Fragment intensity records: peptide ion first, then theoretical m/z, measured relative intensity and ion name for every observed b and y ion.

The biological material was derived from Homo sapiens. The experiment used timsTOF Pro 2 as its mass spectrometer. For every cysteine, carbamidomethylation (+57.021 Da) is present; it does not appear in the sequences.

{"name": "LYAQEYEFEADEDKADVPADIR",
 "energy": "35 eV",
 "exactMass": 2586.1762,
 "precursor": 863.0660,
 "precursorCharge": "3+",
 "mz": [277.1547, 476.2504, 571.3198, 670.3882, 866.3729, 901.8914, 910.4209, 991.9525, 1099.5742, 1156.0217],
 "intensity": [89, 77, 76, 37, 13, 35, 100, 88, 71, 34],
 "ann": ["b2", "b4", "y5", "y6", "b14++", "b15++", "y16++", "y17++", "y10", "y20++"]}

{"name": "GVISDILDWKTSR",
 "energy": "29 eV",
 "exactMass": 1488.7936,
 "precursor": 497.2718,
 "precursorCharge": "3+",
 "mz": [363.1987, 453.2456, 509.7876, 567.3011, 667.3591, 677.3729, 792.3999, 905.4839],
 "intensity": [71, 97, 100, 78, 77, 57, 38, 49],
 "ann": ["y3", "y7++", "y8++", "y9++", "y11++", "y5", "y6", "y7"]}

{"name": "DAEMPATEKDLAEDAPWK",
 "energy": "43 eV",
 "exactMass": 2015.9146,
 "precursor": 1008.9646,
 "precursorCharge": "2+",
 "mz": [316.1139, 333.1921, 447.1544, 501.2820, 616.3090, 845.3345, 1044.4996, 1088.4564, 1402.6849, 1570.7748],
 "intensity": [100, 61, 81, 89, 90, 69, 78, 74, 52, 70],
 "ann": ["b3", "y2", "b4", "y4", "y5", "b8", "y9", "b10", "y12", "y14"]}

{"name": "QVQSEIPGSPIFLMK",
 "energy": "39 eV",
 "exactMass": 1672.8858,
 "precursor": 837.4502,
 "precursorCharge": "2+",
 "mz": [228.1343, 278.1533, 356.1928, 391.2374, 443.2249, 538.3058, 572.2675, 685.3515, 748.4426, 835.4746, 839.4258, 892.4961, 926.4578, 989.5488, 1102.6329, 1136.5946, 1231.6755, 1283.6631, 1318.7075, 1446.7661],
 "intensity": [12, 2, 25, 6, 22, 20, 35, 69, 46, 2, 11, 15, 6, 100, 15, 5, 3, 6, 11, 5],
 "ann": ["b2", "y2", "b3", "y3", "b4", "y4", "b5", "b6", "y6", "y7", "b8", "y8", "b9", "y9", "y10", "b11", "y11", "b12", "y12", "y13"]}

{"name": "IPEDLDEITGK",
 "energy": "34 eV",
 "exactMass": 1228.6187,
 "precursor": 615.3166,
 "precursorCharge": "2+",
 "mz": [418.2660, 547.3086, 662.3356, 683.3246, 775.4196, 812.3672, 890.4465, 1019.4891, 1083.5205, 1116.5419],
 "intensity": [36, 88, 100, 60, 78, 56, 89, 58, 82, 51],
 "ann": ["y4", "y5", "y6", "b6", "y7", "b7", "y8", "y9", "b10", "y10"]}

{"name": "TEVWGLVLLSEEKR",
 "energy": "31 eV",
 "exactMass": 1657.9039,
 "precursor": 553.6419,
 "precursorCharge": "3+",
 "mz": [231.0975, 281.1532, 330.1660, 437.7533, 487.2875, 543.8295, 561.2991, 572.3402, 648.3311, 665.3799, 686.3508, 714.9141, 761.4152, 785.4192, 874.4993, 898.5033, 973.5677, 1143.6732],
 "intensity": [66, 55, 46, 75, 84, 71, 73, 66, 42, 87, 36, 100, 58, 55, 42, 46, 53, 35],
 "ann": ["b2", "y4++", "b3", "y7++", "y8++", "y9++", "y4", "y10++", "y5", "y11++", "b6", "y12++", "y6", "b7", "y7", "b8", "y8", "y10"]}

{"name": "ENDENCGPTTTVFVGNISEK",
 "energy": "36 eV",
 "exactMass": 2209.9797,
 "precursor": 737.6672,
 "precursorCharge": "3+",
 "mz": [244.0928, 363.1874, 476.2715, 590.3144, 597.8219, 602.2053, 647.3359, 648.3457, 696.8721, 725.3828, 746.4043, 762.2359, 819.2574, 893.4727, 926.9409, 992.5411, 1093.5887, 1118.4055, 1194.6365, 1219.4531],
 "intensity": [53, 86, 28, 73, 68, 42, 100, 35, 53, 52, 59, 32, 42, 87, 43, 31, 13, 66, 16, 23],
 "ann": ["b2", "y3", "y4", "y5", "y11++", "b5", "y6", "y12++", "y13++", "y14++", "y7", "b6", "b7", "y8", "y17++", "y9", "y10", "b10", "y11", "b11"]}

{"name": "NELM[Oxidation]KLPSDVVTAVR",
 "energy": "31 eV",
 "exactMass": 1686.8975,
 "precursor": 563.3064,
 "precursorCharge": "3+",
 "mz": [244.0928, 345.2245, 357.1768, 446.2722, 472.2640, 504.2122, 522.7551, 528.8060, 545.3406, 592.8535, 632.3073, 644.4090, 666.3712, 722.9133, 745.3913, 759.4359, 846.4680, 929.4761, 943.5208, 1044.5031, 1056.6047, 1184.6997],
 "intensity": [39, 27, 46, 100, 52, 44, 24, 40, 51, 45, 13, 26, 33, 31, 34, 28, 23, 30, 78, 17, 30, 22],
 "ann": ["b2", "y3", "b3", "y4", "y9++", "b4", "b9++", "y10++", "y5", "y11++", "b5", "y6", "y12++", "y13++", "b6", "y7", "y8", "b8", "y9", "b9", "y10", "y11"]}